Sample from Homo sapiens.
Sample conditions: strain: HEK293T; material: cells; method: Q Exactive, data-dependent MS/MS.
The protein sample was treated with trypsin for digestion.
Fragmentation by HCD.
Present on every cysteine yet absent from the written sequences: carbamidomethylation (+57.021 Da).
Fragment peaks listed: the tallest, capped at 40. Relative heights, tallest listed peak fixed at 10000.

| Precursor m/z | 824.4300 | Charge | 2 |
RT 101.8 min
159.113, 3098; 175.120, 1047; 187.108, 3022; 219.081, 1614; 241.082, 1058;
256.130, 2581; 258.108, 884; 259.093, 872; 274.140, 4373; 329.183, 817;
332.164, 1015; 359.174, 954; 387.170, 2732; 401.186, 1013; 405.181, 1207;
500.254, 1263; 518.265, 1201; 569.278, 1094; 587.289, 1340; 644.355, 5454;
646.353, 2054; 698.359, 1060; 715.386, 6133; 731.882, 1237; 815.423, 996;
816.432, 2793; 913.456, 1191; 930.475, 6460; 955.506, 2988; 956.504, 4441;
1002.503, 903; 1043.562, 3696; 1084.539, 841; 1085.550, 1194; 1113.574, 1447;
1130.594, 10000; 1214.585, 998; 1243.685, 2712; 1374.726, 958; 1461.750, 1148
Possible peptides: {"SVSMLSLNTPNSNRK": "confident, 99%"}
Molecular formula: C67H118N22O24S | Measured neutral mass: 1646.845 Da | Stretches of unproven order: S1-V2, P10-K15
Interpreted peaks: 159.11 [a2], 187.11 [b2], 219.08 [internal-SM], 256.13 [b3-18], 274.14 [b3], 329.18 [internal-LNT], 332.16 [internal-SML], 387.17 [b4-18], 405.18 [b4], 500.25 [b5-18], 518.27 [b5], 569.28 [internal-PNSNR], 587.29 [b6-18], 698.36 [y6-17], 715.39 [y6], 815.42 [p-18^2], 816.43 [y7], 913.46 [y8-17], 930.48 [y8], 1043.56 [y9], 1113.57 [y10-17], 1130.59 [y10], 1214.59 [b12-17], 1243.69 [y11], 1374.73 [y12], 1461.75 [y13]